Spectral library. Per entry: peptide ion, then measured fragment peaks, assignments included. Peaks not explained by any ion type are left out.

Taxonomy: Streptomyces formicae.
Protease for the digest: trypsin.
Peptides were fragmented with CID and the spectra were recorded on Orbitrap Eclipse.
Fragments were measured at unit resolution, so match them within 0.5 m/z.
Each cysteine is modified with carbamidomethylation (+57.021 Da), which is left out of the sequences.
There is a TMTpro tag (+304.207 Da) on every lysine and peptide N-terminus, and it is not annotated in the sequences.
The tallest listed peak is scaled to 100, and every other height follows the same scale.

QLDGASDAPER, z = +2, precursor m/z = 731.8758
433.29;8 [b1]
472.21;85 [y4]
661.35;51 [b3]
674.23;8 [y6]
700.29;8 [b4-H2O]
722.86;27 [parent-H2O++]
802.37;40 [y8]
991.52;100 [b7]
992.52;7 [b7 isotope]
1030.49;9 [y10]
1062.60;13 [b8]
1288.64;8 [b10]
Conf.: 0.99

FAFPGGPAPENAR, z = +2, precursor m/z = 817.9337
360.19;4 [y3]
424.32;3 [a1]
452.31;19 [b1]
523.28;25 [b2]
586.22;9 [y5]
642.41;12 [a3]
670.38;67 [b3]
754.24;10 [y7]
808.87;5 [parent-H2O++]
868.44;5 [y9]
948.39;4 [y10-NH3]
965.54;100 [y10]
966.53;12 [y10 isotope]
1049.59;23 [b8]
1112.53;20 [y11]
1113.51;5 [y11 isotope]
1183.50;33 [y12]
1184.61;6 [y12 isotope]
1275.61;4 [b10]
Conf.: 0.99

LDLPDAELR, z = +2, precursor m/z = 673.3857
288.20;41 [y2]
418.30;14 [b1]
488.25;94 [y4]
489.19;9 [y4 isotope]
533.30;100 [b2]
646.56;36 [b3]
647.37;7 [b3 isotope]
664.32;21 [parent-H2O++]
700.32;11 [y6]
813.45;92 [y7]
814.43;14 [y7 isotope]
858.50;96 [b5]
859.50;10 [b5 isotope]
928.46;23 [y8]
1058.55;69 [b7]
1059.62;6 [b7 isotope]
1171.63;11 [b8]
Conf.: 0.99